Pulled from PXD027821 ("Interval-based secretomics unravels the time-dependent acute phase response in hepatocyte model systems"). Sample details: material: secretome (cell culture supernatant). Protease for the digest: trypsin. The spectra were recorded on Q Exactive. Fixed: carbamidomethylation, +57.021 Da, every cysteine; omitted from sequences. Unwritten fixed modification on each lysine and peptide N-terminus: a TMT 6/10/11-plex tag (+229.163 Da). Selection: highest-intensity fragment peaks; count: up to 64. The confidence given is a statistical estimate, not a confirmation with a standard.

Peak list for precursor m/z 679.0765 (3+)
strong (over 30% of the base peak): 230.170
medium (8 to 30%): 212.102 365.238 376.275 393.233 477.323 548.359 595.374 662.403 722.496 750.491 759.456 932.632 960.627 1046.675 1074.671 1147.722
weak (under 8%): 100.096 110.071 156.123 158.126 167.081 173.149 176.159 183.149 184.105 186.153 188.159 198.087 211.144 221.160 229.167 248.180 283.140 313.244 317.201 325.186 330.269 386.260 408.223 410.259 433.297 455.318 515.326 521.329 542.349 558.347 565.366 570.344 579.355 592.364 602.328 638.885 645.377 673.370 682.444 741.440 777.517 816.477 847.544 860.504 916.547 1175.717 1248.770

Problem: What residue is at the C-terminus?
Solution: Lysine (K).

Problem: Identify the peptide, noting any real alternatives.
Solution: YKPLNTTPNATK
P(correct): 0.99

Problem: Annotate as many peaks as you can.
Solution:
376.275 y1
477.323 y2
548.359 y3
662.403 y4
759.456 y5
860.504 y6
393.233 b1
750.491 b2
847.544 b3
960.627 b4
1074.671 b5
1175.717 b6
638.885 b7^2+
645.377 y4-NH3
741.440 y5-H2O
579.355 b6-H2O^2+
365.238 a1
722.496 a2
932.632 a4
1046.675 a5
1147.722 a6
183.149 PL-CO internal
211.144 PL internal
212.102 PN internal
283.140 PNA internal
325.186 PLN internal
455.318 KP internal
682.444 KPLN internal
230.170 cleaved tag

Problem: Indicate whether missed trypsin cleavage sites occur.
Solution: None were missed.

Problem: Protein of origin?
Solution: Serine/threonine-protein phosphatase 1 regulatory subunit 10 (PPP1R10, Q96QC0), residues 263 to 274.